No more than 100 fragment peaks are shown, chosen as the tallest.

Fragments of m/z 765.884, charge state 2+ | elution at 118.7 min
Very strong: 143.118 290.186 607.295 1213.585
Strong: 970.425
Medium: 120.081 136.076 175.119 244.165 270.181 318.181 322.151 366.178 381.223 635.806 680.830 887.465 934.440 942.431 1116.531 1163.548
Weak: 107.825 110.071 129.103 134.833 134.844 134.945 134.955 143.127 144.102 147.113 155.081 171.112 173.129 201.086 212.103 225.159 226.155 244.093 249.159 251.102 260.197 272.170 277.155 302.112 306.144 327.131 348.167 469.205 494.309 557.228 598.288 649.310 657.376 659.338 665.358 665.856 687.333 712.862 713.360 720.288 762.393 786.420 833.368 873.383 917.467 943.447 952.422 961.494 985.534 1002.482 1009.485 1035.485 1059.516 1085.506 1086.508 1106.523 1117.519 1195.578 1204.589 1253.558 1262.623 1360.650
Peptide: [Carbamidomethyl]-IFPGGDTEYLHPK
Confidence in the match: very likely
Mods: carbamidomethylation on the N-terminus; Chemical formula: C71H103N17O21; Monoisotopic mass: 1529.7514 Da; Cleavages seen: 12 of 12; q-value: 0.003; Precursor neutral mass: 1529.753 Da; Residues whose order the peaks leave open: none
Assignments: 290.186 = a2 | 1213.585 = y11 | 143.118 = a1 | 607.295 = y11++ | 318.181 = b2 | 244.165 = y2 | 680.830 = y12++ | 120.081 = F immonium | 1116.531 = y10 | 381.223 = y3 | 136.076 = Y immonium | 887.465 = y7 | 1117.519 = y10 isotope | 171.112 = b1 | 598.288 = y11-H2O++ | 129.103 = y1-H2O | 327.131 = PGGD internal | 249.159 = YL-CO internal | 1059.516 = y9 | 657.376 = y5 | 147.113 = y1 | 155.081 = PG internal | 226.155 = y2-H2O | 1195.578 = y11-H2O | 494.309 = y4 | 1360.650 = y12 | 212.103 = PGG internal | 110.071 = H immonium | 557.228 = PGGDTE internal | 1002.482 = y8 | 786.420 = y6 | 277.155 = YL internal

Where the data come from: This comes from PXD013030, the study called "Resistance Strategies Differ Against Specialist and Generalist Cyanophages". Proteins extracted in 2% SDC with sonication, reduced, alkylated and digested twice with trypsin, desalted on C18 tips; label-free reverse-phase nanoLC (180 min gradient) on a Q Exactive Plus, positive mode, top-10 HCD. Recorded for this sample: organism: Synechococcus; treatment: cyanophage infection. For digestion, trypsin was used. Fragmentation used: HCD.